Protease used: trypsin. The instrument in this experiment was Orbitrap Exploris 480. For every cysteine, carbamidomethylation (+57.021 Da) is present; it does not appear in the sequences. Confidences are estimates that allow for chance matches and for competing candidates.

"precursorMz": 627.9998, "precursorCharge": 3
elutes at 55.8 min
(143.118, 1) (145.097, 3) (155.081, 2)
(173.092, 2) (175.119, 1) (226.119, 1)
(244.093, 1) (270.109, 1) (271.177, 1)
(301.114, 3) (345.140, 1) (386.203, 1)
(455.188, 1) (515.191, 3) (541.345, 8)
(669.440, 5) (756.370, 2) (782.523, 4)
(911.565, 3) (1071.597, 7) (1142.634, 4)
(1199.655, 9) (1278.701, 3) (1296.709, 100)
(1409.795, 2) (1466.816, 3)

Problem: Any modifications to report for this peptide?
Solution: No reportable modification.

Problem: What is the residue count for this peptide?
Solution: 19 residues in total.

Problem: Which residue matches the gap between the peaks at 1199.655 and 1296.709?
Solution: Gap 97.054: proline (P), residue mass 97.053.

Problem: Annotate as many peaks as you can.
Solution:
y1	175.12
y5	541.35
y5^2	271.18
y6	669.44
y7	782.52
y8	911.57
y9	1071.60
y10	1142.63
y11	1199.66
y12	1296.71
y13	1409.80
y14	1466.82
b2	173.09
b4	345.14
y12-18	1278.70
b2-18	155.08
b3-18	270.11
b6-18	455.19
a2	145.10
int. PGA	226.12
int. DGA	244.09
int. DGAG	301.11
int. PGACE	515.19

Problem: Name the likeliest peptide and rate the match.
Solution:
1) ATDGAGIPGACEIKPIGVR - near certain, 99%

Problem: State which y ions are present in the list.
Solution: y1, y5, y6, y7, y8, y9, y10, y11, y12, y13 and y14.